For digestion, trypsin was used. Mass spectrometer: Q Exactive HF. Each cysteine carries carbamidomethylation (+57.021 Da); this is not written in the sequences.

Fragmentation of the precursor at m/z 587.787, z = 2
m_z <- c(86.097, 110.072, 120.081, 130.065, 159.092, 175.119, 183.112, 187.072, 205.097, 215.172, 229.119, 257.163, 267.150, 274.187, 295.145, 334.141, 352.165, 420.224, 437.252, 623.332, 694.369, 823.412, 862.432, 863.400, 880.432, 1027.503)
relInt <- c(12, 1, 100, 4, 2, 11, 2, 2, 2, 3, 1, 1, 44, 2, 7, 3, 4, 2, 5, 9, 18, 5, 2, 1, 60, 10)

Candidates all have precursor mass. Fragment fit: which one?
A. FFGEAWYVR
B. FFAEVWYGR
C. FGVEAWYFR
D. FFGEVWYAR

(A)

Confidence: 0.99
Peak annotations:
120.081: imm(F)
159.092: imm(W)
175.119: y1+
187.072: int GE
205.097: int FG
257.163: y2-NH3+
267.150: a2+
274.187: y2+
295.145: b2+
334.141: int FGE
352.165: b3+
420.224: y3-NH3+
437.252: y3+
623.332: y4+
694.369: y5+
823.412: y6+
863.400: y7-NH3+
880.432: y7+
1027.503: y8+